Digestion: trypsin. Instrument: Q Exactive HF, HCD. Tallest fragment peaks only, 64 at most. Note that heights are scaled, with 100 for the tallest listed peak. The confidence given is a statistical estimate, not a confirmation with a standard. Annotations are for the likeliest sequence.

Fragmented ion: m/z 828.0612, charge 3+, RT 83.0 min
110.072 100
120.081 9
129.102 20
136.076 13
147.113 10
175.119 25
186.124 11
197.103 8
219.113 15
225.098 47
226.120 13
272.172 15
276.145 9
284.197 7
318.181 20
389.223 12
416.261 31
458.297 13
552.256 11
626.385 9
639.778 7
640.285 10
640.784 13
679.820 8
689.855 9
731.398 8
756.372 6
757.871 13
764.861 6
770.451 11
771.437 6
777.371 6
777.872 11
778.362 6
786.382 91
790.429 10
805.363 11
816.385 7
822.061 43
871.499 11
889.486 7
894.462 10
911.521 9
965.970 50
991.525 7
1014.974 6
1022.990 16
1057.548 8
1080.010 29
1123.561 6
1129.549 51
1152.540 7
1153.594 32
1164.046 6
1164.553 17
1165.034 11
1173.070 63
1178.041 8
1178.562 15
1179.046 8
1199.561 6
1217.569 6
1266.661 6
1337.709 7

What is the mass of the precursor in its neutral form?
The m/z less the proton mass (1.00728), all multiplied by 3, is 2481.162 Da.

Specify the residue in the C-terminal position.
Arginine, R.

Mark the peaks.
y1 +R = 175.119, y3 +QI = 416.261, y6 +SLD = 731.398, y7 +Y = 894.462, y9 +EE = 1152.540, y15++ = 965.970, y16++ +N = 1022.990, y17++ +N = 1080.010, y18++ +V = 1129.549, y19++ +S = 1173.070, b2 +HS = 225.098, b5 +VNN = 552.256, y19-H2O++ = 1164.046, y19-NH3++ = 1164.553, a2 = 197.103, prec-H2O+++ = 822.061, Imm-H = 110.072, Imm-F = 120.081, Imm-Y = 136.076

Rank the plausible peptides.
HSVNNPYSQFREEYSLDQIR, 0.99

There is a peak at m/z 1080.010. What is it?
The identity of the m/z 1080.010 peak is y17++: the last 17 residues (NNPYSQFREEYSLDQIR), charge 2+.

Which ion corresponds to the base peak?
The peak at m/z 110.072 is the ion Imm-H, which here means the immonium ion of histidine.

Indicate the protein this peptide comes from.
Sterol carrier protein 2 (GEV33_005978, A0A8J6HNJ2), residues 1438 to 1457.

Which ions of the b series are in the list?
b2 and b5.